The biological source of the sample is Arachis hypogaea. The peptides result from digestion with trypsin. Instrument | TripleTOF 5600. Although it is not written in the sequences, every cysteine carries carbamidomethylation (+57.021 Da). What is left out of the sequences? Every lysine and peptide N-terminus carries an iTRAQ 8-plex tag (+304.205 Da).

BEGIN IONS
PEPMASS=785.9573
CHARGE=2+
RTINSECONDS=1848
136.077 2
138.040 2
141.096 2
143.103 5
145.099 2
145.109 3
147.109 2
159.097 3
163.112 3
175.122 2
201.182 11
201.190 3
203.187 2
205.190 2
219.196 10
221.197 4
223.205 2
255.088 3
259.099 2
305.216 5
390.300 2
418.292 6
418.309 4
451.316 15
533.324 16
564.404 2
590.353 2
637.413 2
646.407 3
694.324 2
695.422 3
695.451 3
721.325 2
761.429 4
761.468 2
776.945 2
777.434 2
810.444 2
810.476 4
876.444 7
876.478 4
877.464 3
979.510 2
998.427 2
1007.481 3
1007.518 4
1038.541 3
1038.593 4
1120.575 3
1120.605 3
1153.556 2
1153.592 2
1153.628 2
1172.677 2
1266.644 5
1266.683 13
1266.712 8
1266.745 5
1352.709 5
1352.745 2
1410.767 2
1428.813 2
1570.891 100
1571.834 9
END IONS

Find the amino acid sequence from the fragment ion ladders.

The precursor at m/z 785.9573 with charge 2+ has a neutral mass of 1569.900 Da.

With water plus a proton (19.018) as the starting point, the y ladder from the C-terminus reads:
y1 451.316: +432.298 = K(+304.21)
y2 564.404: +113.088 = L/I
y3 695.451: +131.047 = M
y4 810.476: +115.025 = D
y6 1038.593: +228.117 = a mass that would fit D + L/I, or E + V
Whole peptide (MH+) minus the last y ion: 532.31 = a mass that would fit D + L/I, or E + V, or M + P, after taking off the terminal +304.21

b ladder (N-terminus first), start = proton (1.007):
b1 418.292: +417.285 = L/I with the terminal +304.21
b2 533.324: +115.032 = D
b3 646.407: +113.083 = L/I
b4 761.429: +115.022 = D
b? 1120.575: +359.146 = residues not identified by this step
The whole peptide (MH+ - H2O) lies 432.32 above the last b ion, matching K(+304.21)

The matching sequence is LDLDDMIK, which has a calculated mass of 1569.890 Da. Caveat: nothing in these steps tells L from I.

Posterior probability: 0.99
Peak identities: y1 at 451.316, y2 at 564.404, y3 at 695.451, y4 at 810.476, y6 at 1038.593, y7 at 1153.592, b1 at 418.292, b2 at 533.324, b3 at 646.407, b4 at 761.429, b5 at 876.478, b6 at 1007.518, b7 at 1120.575, a1 at 390.300, a6 at 979.510, p-H2O^2+ at 776.945, p-NH3^2+ at 777.434, p at 1570.891